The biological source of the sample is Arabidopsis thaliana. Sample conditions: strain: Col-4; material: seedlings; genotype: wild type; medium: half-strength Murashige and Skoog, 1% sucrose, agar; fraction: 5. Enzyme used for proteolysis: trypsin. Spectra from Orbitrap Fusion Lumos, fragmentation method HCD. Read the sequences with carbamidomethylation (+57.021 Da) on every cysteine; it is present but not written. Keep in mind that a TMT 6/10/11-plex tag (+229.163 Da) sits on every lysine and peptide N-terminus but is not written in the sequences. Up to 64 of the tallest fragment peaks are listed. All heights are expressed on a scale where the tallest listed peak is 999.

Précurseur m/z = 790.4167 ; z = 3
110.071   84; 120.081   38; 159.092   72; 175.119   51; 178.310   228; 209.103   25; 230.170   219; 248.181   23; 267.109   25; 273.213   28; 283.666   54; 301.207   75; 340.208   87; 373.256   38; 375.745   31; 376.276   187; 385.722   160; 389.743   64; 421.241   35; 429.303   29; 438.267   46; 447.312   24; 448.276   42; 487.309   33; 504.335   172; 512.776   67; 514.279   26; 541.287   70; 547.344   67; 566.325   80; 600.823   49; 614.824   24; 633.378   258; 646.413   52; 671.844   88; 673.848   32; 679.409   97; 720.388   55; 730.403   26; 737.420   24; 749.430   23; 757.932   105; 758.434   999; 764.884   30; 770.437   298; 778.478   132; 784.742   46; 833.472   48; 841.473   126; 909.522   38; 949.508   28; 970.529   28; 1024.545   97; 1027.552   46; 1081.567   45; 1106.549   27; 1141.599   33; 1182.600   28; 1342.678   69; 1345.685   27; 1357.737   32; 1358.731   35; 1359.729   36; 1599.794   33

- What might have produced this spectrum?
  AHQLVMDGFNWAHEQK, confident, 99%

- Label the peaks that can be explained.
  immonium H 110.071, immonium F 120.081, immonium W 159.092, AH internal 209.103, cleaved tag 230.170, HE internal 267.109, a1 273.213, b3 2+ 283.666, b1 301.207, b4 2+ 340.208, y1 376.276, y4 2+ 385.722, b5 2+ 389.743, y5 2+ 421.241, b2 438.267, y2-NH3 487.309, y2 504.335, b7 2+ 512.776, y6 2+ 514.279, b8 2+ 541.287, b3 566.325, b9 2+ 614.824, y3 633.378, b10 2+ 671.844, b4 679.409, b11 2+ 764.884, y4 770.437, b5 778.478, parent-NH3 3+ 784.742, y5 841.473, b6 909.522, b7 1024.545, y6 1027.552, b8 1081.567, y7 1141.599, b10 1342.678, y9 1345.685, b12 1599.794

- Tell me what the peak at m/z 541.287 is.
  It is b8 2+ at m/z 541.287: the first 8 residues (AHQLVMDG), charge 2+.

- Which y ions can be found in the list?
  y1, y2, y3, y4, y5, y6, y7 and y9.

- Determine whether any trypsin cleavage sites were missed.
  No, none.

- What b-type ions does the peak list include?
  b1, b2, b3, b4, b5, b6, b7, b8, b9, b10, b11 and b12.